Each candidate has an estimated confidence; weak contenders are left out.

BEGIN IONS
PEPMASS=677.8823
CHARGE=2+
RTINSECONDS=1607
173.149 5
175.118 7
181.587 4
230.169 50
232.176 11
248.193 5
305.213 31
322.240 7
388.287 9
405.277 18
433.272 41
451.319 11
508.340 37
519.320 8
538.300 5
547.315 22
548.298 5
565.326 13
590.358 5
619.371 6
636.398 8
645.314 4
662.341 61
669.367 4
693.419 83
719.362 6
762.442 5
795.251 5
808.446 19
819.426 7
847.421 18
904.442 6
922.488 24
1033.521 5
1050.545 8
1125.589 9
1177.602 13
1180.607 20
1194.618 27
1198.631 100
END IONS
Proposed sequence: [TMTpro]-QNDGQGK[TMTpro], very high, 99%
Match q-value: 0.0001
Protein's organism: Mus musculus
Observed mass: 1353.750 Da
Fragment matches: 451.319 -> y1+, 508.340 -> y2+, 636.398 -> y3+, 693.419 -> y4+, 808.446 -> y5+, 922.488 -> y6+, 433.272 -> b1+, 547.315 -> b2+, 662.341 -> b3+, 719.362 -> b4+, 847.421 -> b5+, 904.442 -> b6+, 619.371 -> y3-NH3+, 645.314 -> b3-NH3+, 405.277 -> a1+, 519.320 -> a2+, 819.426 -> a5+, 669.367 -> prec-NH3++, 305.213 -> tag ion

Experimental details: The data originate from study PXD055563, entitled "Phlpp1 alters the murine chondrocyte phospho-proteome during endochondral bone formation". The specimen is from Mus musculus. The sample: material: chondrocytes; extract: total protein (unenriched); fraction: 11. The digest was prepared with trypsin. What were the spectra measured on? Orbitrap Fusion Lumos.